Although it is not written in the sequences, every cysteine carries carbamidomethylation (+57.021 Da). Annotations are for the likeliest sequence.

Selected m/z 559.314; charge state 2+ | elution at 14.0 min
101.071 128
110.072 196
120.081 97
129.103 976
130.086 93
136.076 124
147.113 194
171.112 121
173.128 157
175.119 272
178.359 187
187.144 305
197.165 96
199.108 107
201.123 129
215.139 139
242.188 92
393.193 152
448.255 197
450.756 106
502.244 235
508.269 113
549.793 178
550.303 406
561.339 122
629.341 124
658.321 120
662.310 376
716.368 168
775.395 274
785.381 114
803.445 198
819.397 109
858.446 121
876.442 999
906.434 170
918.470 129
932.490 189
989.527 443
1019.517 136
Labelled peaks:
| m/z | ion |
|---|---|
| 175.119 | y1 |
| 662.310 | y6 |
| 775.395 | y7 |
| 876.442 | y8 |
| 989.527 | y9 |
| 242.188 | b2 |
Top candidate: KLTLTEAGER, probability 0.99
Chemical formula: C47H84N14O17
Calculated monoisotopic mass: 1116.6139 Da
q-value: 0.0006
From protein: Transcriptional regulator, LysR family (VC_1049, Q9KT56)
Observed mass: 1116.613 Da
Stretches of unproven order: T5-E9

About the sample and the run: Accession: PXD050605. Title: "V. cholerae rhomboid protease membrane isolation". The sample was obtained from Vibrio cholerae O1 biovar El Tor str. N16961. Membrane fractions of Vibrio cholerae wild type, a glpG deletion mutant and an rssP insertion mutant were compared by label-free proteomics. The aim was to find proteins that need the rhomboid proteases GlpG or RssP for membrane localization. Cleavage enzyme: trypsin. The data come from Orbitrap Fusion Lumos.